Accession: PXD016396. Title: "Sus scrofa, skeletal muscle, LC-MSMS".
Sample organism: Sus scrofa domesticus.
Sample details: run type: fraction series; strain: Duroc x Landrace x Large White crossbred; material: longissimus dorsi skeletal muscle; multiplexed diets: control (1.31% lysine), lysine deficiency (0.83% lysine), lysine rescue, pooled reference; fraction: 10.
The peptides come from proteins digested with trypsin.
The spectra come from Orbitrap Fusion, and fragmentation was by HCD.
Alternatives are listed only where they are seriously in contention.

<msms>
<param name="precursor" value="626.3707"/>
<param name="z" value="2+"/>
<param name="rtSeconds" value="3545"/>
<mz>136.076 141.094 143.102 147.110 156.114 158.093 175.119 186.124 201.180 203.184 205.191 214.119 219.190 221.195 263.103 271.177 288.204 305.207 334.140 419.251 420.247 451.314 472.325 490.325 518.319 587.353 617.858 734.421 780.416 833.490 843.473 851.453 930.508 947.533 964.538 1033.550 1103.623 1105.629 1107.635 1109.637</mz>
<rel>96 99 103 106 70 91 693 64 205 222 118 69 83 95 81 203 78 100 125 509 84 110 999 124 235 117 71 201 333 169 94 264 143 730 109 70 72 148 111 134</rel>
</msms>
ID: [+304.2054]-NVFDALIR (0.99)
Mods: an iTRAQ 8-plex tag on the N-terminus | Molecular formula: C50[13C]7H94N15[15N]O15 | Theoretical neutral mass: 1250.7290 Da | Matched intensity: 52% | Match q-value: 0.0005 | Order not fixed by the main ion series: none
Peaks accounted for:
- y1-NH3, 158.093
- y1, 175.119
- internal-FD, 263.103
- y2-NH3, 271.177
- y2, 288.204
- internal-FDA, 334.140
- y4, 472.325
- a2, 490.325
- b2, 518.319
- y5, 587.353
- prec-NH3^2, 617.858
- y6, 734.421
- b4, 780.416
- y7, 833.490
- b5, 851.453
- b6, 964.538